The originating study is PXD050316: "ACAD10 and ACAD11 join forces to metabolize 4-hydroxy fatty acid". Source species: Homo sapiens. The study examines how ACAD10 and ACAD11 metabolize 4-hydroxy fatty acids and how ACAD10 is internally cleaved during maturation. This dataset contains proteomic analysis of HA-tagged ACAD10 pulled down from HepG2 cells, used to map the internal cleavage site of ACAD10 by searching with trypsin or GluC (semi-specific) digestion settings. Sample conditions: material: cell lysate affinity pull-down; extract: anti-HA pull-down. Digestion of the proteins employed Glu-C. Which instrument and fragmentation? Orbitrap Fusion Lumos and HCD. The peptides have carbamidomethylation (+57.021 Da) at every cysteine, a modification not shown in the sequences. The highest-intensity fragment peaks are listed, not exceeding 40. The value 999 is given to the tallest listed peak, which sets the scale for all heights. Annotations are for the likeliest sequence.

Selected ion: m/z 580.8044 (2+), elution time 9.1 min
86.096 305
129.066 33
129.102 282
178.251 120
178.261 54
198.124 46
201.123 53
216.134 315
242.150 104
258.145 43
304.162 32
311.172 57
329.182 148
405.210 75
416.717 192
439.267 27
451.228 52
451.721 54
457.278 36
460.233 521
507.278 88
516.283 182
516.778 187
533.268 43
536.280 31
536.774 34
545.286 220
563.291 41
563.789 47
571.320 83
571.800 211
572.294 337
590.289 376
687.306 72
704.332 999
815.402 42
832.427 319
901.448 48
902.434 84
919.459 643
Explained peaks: 304.162 -> y2 | 405.210 -> y3 | 533.268 -> y4 | 590.289 -> y5 | 704.332 -> y6 | 832.427 -> y7 | 416.717 -> y7^2+ | 919.459 -> y8 | 460.233 -> y8^2+ | 516.778 -> y9^2+ | 545.286 -> y10^2+ | 129.066 -> b2 | 242.150 -> b3 | 329.182 -> b4 | 457.278 -> b5 | 571.320 -> b6 | 507.278 -> b10^2+ | 687.306 -> y6-NH3 | 815.402 -> y7-NH3 | 901.448 -> y8-H2O | 902.434 -> y8-NH3 | 451.228 -> y8-H2O^2+ | 451.721 -> y8-NH3^2+ | 536.280 -> y10-H2O^2+ | 536.774 -> y10-NH3^2+ | 311.172 -> b4-H2O | 439.267 -> b5-H2O | 571.800 -> precursor-H2O^2+ | 572.294 -> precursor-NH3^2+ | 198.124 -> SK-H2O internal | 201.123 -> IS internal | 216.134 -> SK internal | 258.145 -> GIS internal | 86.096 -> L/I immonium
Suggested sequence: AGISKNGQTRE
Confidence: 0.99
Close rivals: none found
Monoisotopic mass: 1159.5945 Da | Mass error: -0.3 ppm | Matched intensity: 89% | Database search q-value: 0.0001 | Observed mass: 1159.594 Da | Stretches of unproven order: none